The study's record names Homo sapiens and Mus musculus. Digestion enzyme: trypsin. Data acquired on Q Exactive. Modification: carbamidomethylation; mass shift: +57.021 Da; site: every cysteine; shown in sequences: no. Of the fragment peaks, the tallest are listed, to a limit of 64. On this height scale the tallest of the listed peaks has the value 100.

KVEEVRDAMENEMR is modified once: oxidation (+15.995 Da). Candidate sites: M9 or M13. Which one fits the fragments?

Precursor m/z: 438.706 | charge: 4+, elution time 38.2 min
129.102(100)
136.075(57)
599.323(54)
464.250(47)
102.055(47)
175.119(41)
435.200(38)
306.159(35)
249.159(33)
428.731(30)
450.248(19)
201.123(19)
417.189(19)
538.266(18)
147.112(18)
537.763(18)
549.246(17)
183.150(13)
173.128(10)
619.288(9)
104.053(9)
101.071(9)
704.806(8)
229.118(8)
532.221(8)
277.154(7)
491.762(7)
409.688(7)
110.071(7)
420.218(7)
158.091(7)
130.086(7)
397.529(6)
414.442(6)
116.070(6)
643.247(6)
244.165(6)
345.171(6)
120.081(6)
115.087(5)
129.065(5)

KVEEVRDAM(+15.99)ENEMR, with M9 as the site. The signal assigned to y2 at 306.159, y3 at 435.200 and b9++ at 537.763 is compatible with M9 and not with M13.

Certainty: very strong, 99%
Ion assignments:
- 175.12: y1
- 306.16: y2
- 435.20: y3
- 549.25: y4
- 428.73: b7++
- 464.25: b8++
- 537.76: b9++
- 158.09: y1-NH3
- 417.19: y3-H2O
- 532.22: y4-NH3
- 420.22: b7-NH3++
- 102.06: E immonium
- 104.05: M immonium
- 538.27: b9++ M+1